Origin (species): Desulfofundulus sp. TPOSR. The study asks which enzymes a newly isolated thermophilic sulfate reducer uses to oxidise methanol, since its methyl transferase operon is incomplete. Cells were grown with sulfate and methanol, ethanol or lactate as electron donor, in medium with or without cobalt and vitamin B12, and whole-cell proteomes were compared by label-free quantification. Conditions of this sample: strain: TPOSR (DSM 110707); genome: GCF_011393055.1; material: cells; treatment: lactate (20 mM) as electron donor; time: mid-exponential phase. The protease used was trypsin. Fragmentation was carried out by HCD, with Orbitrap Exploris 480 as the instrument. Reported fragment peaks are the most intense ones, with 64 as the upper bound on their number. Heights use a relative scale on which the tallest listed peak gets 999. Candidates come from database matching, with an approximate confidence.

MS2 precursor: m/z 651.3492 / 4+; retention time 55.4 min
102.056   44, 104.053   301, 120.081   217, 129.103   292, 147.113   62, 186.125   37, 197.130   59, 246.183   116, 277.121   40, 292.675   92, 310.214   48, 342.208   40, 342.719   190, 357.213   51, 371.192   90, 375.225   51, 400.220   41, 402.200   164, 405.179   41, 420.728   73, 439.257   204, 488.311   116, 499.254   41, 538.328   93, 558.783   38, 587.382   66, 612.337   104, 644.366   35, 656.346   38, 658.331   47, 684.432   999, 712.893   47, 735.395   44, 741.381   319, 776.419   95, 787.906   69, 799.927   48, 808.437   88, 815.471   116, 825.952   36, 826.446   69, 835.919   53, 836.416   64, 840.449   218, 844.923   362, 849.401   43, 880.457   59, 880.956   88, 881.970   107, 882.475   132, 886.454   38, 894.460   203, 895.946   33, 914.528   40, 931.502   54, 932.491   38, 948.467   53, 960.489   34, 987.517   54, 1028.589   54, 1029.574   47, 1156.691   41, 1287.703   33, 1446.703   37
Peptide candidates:
#1 TGKDPLEVFEQAMKNVMPVLEVK | 99%
Formula: C116H192N28O35S2
Monoisotopic mass: 2601.3546 Da
Cleavages seen: 18 of 22
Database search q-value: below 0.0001
Residues the ladder does not order: T1-D4, Q11-A12
Peak assignments: 102.06 -> imm(E) | 104.05 -> imm(M) | 120.08 -> imm(F) | 129.10 -> y1-H2O | 147.11 -> y1 | 186.13 -> int. GK | 197.13 -> int. PV | 246.18 -> y2 | 277.12 -> int. FE | 310.21 -> int. PVL | 342.72 -> y6 2+ | 357.21 -> y3-H2O | 371.19 -> b7 2+ | 375.23 -> y3 | 402.20 -> b4 | 405.18 -> int. FEQ | 420.73 -> b8 2+ | 439.26 -> int. PLEV | 488.31 -> y4 | 499.25 -> b5 | 538.33 -> int. PVLEV | 558.78 -> b10 2+ | 587.38 -> y5 | 612.34 -> b6 | 644.37 -> y11 2+ | 658.33 -> b12 2+ | 684.43 -> y6 | 735.40 -> y13-NH3 2+ | 741.38 -> b7 | 787.91 -> b14 2+ | 799.93 -> y14-NH3 2+ | 808.44 -> y14 2+ | 815.47 -> y7 | 835.92 -> b15-H2O 2+ | 836.42 -> b15-NH3 2+ | 840.45 -> b8 | 844.92 -> b15 2+ | 881.97 -> y15 2+ | 882.48 -> y15 2+ M+1 | 894.46 -> b16 2+ | 931.50 -> y16 2+ | 987.52 -> b9 | 1028.59 -> y9 | 1156.69 -> y10 | 1446.70 -> b13